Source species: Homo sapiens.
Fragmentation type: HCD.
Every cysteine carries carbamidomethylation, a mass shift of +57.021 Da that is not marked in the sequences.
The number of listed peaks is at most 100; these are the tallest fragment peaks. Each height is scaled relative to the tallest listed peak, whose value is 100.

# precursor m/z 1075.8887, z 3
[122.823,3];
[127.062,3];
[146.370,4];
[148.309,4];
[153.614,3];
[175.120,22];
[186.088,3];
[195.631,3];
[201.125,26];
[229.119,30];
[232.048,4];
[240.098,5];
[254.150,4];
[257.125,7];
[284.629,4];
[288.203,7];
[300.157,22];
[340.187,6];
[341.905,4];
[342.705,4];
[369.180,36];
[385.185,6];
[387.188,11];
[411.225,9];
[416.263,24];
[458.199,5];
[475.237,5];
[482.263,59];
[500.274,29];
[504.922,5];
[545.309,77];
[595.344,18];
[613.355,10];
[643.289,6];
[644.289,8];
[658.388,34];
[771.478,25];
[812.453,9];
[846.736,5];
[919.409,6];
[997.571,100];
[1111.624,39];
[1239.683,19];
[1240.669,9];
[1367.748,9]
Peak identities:
997.571 → y8
545.309 → y4
482.263 → b5-H2O
1111.624 → y9
369.180 → b4-H2O
658.388 → y5
229.119 → b2
500.274 → b5
201.125 → a2
771.478 → y6
416.263 → y3
175.120 → y1
300.157 → b3
1239.683 → y10
595.344 → b6-H2O
387.188 → b4
613.355 → b6
1367.748 → y11
812.453 → b8
288.203 → y2
257.125 → internal-QQ
385.185 → internal-QQQ
340.187 → internal-PEL
186.088 → internal-GQ
Proposed peptide: DLASLIQAGQQFAQQMQQQNPELIEQLR (0.99)
Monoisotopic mass: 3224.6248 Da
Explained intensity: 86%
Organism: Homo sapiens
Observed mass: 3224.644 Da
Residues whose order the peaks leave open: D1-L2, Q7-A8, G9-Q17, P21-E22